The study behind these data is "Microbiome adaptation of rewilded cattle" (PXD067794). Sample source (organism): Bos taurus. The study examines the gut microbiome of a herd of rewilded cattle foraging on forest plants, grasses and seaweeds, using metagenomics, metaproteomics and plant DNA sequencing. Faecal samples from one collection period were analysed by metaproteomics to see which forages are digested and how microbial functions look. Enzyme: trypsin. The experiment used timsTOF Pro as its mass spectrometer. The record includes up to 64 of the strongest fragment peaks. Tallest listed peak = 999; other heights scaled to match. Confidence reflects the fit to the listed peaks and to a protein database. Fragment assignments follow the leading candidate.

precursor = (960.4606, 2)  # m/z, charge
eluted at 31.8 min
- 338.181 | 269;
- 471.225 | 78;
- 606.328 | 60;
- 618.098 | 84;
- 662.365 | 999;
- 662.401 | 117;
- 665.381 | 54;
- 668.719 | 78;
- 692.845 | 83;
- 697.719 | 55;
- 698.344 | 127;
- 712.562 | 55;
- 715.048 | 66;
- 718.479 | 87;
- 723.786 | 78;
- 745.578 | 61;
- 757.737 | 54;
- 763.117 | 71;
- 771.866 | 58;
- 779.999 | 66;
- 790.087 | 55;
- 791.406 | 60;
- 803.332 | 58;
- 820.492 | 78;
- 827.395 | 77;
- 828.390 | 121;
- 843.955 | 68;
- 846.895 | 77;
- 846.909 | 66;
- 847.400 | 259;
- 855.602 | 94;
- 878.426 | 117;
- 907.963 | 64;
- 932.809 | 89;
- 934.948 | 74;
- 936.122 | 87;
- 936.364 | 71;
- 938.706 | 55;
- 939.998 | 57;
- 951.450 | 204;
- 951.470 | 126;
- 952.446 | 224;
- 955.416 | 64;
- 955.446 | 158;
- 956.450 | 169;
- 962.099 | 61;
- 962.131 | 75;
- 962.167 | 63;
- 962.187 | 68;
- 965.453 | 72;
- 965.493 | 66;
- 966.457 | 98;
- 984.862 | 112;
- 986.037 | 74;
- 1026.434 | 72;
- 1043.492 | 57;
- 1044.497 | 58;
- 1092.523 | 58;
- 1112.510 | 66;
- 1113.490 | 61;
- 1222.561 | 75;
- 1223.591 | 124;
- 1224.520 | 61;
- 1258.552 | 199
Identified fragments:
- 662.365: y5
- 338.181: y2
- 951.450: parent-H2O²⁺
- 1258.552: b11
- 956.450: b8 iso1
- 955.446: b8
- 698.344: b6
- 878.426: y7
- 471.225: b4
- 827.395: b7
- 846.895: y14²⁺
- 1222.561: y10
- 965.453: y8
- 791.406: y6
Possible peptides:
  (cam)-AVDQLNEQSSEPNIYR, probability 70%
  none of these, probability 30%
Measured neutral mass: 1918.907 Da